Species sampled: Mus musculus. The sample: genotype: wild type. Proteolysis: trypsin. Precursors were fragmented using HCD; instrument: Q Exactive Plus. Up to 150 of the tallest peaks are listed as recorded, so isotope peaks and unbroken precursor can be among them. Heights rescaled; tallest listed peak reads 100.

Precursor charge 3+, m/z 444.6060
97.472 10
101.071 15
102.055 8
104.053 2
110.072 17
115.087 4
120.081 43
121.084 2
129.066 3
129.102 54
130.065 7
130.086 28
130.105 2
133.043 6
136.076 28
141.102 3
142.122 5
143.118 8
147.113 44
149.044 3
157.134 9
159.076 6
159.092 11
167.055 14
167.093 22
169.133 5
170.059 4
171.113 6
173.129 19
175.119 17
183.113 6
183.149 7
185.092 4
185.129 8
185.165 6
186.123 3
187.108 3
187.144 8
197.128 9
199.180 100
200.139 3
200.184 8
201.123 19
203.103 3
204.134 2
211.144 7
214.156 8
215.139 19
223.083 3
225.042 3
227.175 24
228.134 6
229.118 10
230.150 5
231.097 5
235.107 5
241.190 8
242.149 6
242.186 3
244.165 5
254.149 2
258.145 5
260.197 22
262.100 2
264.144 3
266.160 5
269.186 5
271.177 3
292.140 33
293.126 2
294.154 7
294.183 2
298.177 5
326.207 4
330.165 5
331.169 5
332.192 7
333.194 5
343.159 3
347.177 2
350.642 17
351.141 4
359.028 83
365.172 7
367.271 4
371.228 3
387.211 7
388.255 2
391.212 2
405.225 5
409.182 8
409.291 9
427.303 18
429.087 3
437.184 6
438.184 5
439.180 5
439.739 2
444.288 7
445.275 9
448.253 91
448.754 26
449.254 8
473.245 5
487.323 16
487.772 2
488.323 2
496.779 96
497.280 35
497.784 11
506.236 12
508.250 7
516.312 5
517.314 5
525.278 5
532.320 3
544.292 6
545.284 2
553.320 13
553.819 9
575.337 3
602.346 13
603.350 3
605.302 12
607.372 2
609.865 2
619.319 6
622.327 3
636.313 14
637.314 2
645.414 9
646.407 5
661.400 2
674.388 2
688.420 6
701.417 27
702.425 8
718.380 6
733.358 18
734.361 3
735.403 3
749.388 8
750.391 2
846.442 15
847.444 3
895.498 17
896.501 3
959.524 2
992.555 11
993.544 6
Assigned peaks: 147.113 [y1]; 260.197 [y2]; 388.255 [y3]; 487.323 [y4]; 244.165 [y4^2]; 602.346 [y5]; 701.417 [y6]; 895.498 [y7]; 448.253 [y7^2]; 992.555 [y8]; 496.779 [y8^2]; 553.320 [y9^2]; 609.865 [y10^2]; 227.175 [b2]; 129.102 [y1-H2O]; 130.086 [y1-NH3]; 242.186 [y2-H2O]; 371.228 [y3-NH3]; 439.739 [y7-NH3^2]; 487.772 [y8-H2O^2]; 199.180 [a2]; 343.159 [int(DVQ)]; 405.225 [int(LPH[+57.0215])]; 409.182 [int(H[+57.0215]VD)]; 506.236 [int(PH[+57.0215]VD)]; 508.250 [int(H[+57.0215]VDV)]; 605.302 [int(PH[+57.0215]VDV)]; 733.358 [int(PH[+57.0215]VDVQ)]; 101.071 [immonium Q]; 110.072 [immonium H]; 130.105 [y1-H2O 13C]; 200.184 [a2 13C]; 448.754 [y7^2 13C]; 449.254 [y7^2 13C2]; 488.323 [y4 13C]; 497.280 [y8^2 13C]; 497.784 [y8^2 13C2]; 553.819 [y9^2 13C]; 603.350 [y5 13C]; 702.425 [y6 13C]; 734.361 [int(PH[+57.0215]VDVQ) 13C]; 896.501 [y7 13C]
Suggested sequence: LILPH[+57.0215]VDVQLK (prob. 0.90)
Precursor error: -0.8 ppm
Backbone bonds with an ion: 10 of 10
Protein match: Isocitrate dehydrogenase [NADP], mitochondrial (Idh2, P54071)
Location: 70-80
Taxon: Mus musculus
Observed mass: 1330.796 Da
Order not fixed by the main ion series: none